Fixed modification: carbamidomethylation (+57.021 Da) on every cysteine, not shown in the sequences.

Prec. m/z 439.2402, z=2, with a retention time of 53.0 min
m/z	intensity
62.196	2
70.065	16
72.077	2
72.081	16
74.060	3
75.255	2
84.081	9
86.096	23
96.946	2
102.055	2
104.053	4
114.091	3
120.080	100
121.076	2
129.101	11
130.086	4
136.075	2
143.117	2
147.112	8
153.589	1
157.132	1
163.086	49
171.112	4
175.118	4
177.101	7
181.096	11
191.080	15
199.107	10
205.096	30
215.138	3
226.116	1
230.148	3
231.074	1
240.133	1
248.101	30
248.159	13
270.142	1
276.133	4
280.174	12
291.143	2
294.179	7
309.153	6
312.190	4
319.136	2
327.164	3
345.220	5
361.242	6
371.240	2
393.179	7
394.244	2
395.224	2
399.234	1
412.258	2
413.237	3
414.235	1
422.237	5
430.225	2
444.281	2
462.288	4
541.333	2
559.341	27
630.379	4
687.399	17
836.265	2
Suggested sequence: (+43.01)-FGAPTITK [85%] / other [15%]
Modified residues: carbamylation on the N-terminus; Chemical formula: C40H64N10O12; Monoisotopic mass: 876.4705 Da; Mass error: -5.3 ppm; Bonds covered: 7 of 7; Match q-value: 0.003; Protein: Chaperonin GroEL (groEL, A0A0K2G9S5); Position in protein: 43-50; Species: Nitrospira moscoviensis; Observed mass: 876.466 Da; Order not shown by the fragments: none
Fragment annotation: 120.080 = imm F; 163.086 = a(1); 248.101 = b(2); 559.341 = y(5); 86.096 = imm L/I; 687.399 = y(7); 70.065 = imm P; 191.080 = b(1); 248.159 = y(2); 280.174 = y(5)²⁺; 129.101 = y(1)-H2O; 181.096 = int(PT-H2O); 199.107 = int(PT); 84.081 = imm K-NH3; 147.112 = y(1); 294.179 = int(PTI-H2O); 361.242 = y(3); 462.288 = y(4); 630.379 = y(6); 130.086 = y(1)-NH3; 312.190 = int(PTI); 171.112 = int(PT-CO); 413.237 = int(PTIT); 215.138 = int(TI); 74.060 = imm T; 327.164 = int(GAPT); 230.148 = y(2)-H2O; 541.333 = y(5)-H2O; 291.143 = a(3); 444.281 = y(4)-H2O; 319.136 = b(3); 226.116 = int(GAP); 270.142 = int(APT)

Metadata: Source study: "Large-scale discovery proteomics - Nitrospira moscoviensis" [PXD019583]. Derived from Nitrospira moscoviensis. Sample details: run type: fraction series; strain: M-1; genome: NZ_CP011801.1; material: cells; medium: NOB mineral salts medium with nitrite; setting: membrane bioreactor, steady state; extract: soluble protein fraction, high pH reversed-phase fractionated; fraction: high pH fraction 4. Digestion enzyme: trypsin. The data come from Q Exactive.